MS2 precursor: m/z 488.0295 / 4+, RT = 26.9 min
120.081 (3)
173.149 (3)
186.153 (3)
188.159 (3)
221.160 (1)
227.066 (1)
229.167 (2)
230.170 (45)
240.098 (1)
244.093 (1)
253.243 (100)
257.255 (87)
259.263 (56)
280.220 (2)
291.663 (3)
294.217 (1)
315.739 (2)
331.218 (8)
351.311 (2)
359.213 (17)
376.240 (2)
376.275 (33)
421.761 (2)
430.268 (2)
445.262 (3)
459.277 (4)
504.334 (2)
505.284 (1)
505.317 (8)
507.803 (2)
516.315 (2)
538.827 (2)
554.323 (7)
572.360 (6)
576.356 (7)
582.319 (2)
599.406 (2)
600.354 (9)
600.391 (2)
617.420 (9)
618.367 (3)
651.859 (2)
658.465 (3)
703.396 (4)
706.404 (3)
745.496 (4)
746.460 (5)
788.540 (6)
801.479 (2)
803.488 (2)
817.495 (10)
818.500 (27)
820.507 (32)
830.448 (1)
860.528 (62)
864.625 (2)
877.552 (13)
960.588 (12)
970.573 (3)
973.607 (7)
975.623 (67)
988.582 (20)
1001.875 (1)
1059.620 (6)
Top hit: (+229.16)-K(+229.16)ASDQAQDAAEK(+229.16) - 0.99
Elemental formula: C74[13C]12H144N19[15N]3O28 | Calculated mass: 1948.0834 Da | Mass error: +2.8 ppm | Share of listed intensity explained: 28% | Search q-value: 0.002 | Taxon: Pisum sativum | Order not shown by the fragments: Q7-D8
Interpreted peaks:
120.081 (3) ?
173.149 (3) ?
186.153 (3) ?
188.159 (3) ?
221.160 (1) ?
227.066 (1) ?
229.167 (2) ?
230.170 (45) cleaved tag
240.098 (1) ?
244.093 (1) ?
253.243 (100) ?
257.255 (87) ?
259.263 (56) ?
280.220 (2) ?
291.663 (3) ?
294.217 (1) b1²⁺
315.739 (2) ?
331.218 (8) ?
351.311 (2) ?
359.213 (17) ?
376.240 (2) ?
376.275 (33) y1
421.761 (2) b4-H2O²⁺
430.268 (2) ?
445.262 (3) ?
459.277 (4) ?
504.334 (2) ?
505.284 (1) ?
505.317 (8) y2
507.803 (2) ?
516.315 (2) ?
538.827 (2) ?
554.323 (7) ?
572.360 (6) ?
576.356 (7) y3
582.319 (2) ?
599.406 (2) ?
600.354 (9) ?
600.391 (2) ?
617.420 (9) ?
618.367 (3) ?
651.859 (2) b8²⁺
658.465 (3) b2
703.396 (4) ?
706.404 (3) ?
745.496 (4) b3
746.460 (5) ?
788.540 (6) ?
801.479 (2) ?
803.488 (2) ?
817.495 (10) ?
818.500 (27) ?
820.507 (32) ?
830.448 (1) ?
860.528 (62) b4
864.625 (2) ?
877.552 (13) ?
960.588 (12) a5
970.573 (3) b5-H2O
973.607 (7) ?
975.623 (67) ?
988.582 (20) b5
1001.875 (1) ?
1059.620 (6) b6

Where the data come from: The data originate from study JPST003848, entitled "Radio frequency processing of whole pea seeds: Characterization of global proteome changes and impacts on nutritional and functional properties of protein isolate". The sample analysed here came from Lathyrus oleraceus subsp. oleraceus. Experimental condition: material: seed protein isolate. Proteolysis was carried out with trypsin. Spectrometer: Q Exactive.